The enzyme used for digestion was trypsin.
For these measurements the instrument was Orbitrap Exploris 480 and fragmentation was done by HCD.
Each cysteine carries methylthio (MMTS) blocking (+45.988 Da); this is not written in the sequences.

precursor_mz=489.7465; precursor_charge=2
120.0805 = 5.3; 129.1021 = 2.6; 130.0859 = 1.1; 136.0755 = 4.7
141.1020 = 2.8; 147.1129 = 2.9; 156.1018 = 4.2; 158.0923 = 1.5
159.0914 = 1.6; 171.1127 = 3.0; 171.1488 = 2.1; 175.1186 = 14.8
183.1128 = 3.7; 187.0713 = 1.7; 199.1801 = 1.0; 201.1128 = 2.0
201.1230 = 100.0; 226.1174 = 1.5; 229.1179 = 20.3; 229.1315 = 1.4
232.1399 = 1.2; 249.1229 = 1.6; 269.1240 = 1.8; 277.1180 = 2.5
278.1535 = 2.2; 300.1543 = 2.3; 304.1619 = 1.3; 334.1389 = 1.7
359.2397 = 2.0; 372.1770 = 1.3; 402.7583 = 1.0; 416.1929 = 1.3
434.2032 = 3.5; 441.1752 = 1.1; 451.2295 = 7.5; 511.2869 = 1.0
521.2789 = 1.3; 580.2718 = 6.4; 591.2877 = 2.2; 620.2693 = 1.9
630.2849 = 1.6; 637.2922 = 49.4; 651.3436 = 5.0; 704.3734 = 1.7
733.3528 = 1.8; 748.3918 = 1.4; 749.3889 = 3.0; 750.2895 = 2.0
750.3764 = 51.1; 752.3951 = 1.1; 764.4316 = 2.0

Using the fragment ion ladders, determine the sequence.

Since the precursor at m/z 489.7465 has charge 2+, its neutral mass is 977.478 Da.

y ions read from the C-terminal end; the starting point is water plus a proton (19.018):
y1 175.1186: +156.1008 = R
y2 304.1619: +129.0433 = E
y3 451.2295: +147.0676 = F
y4 580.2718: +129.0423 = E
y5 637.2922: +57.0204 = G
y6 750.3764: +113.0842 = L/I
Final y -> MH+: 228.11 = a gap that may be D + L/I, or E + V, or M + P (this step gives no order)

That gives <gap 228.11>LGEFER; these steps do not settle the rest. L is written for L/I.

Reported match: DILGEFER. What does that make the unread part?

228.11: DI, 228.111 by calculation
Calculated mass 977.482 Da; observed 977.478 Da.

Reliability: very strong
Peak annotations: 201.1230 is a2 | 750.3764 is y6 | 637.2922 is y5 | 229.1179 is b2 | 175.1186 is y1 | 451.2295 is y3 | 580.2718 is y4 | 120.0805 is imm. F | 434.2032 is y3-NH3 | 171.1127 is LG internal | 277.1180 is EF internal | 300.1543 is LGE internal | 620.2693 is y5-NH3 | 733.3528 is y6-NH3 | 334.1389 is GEF internal | 187.0713 is GE internal | 249.1229 is EF-CO internal | 158.0923 is y1-NH3 | 304.1619 is y2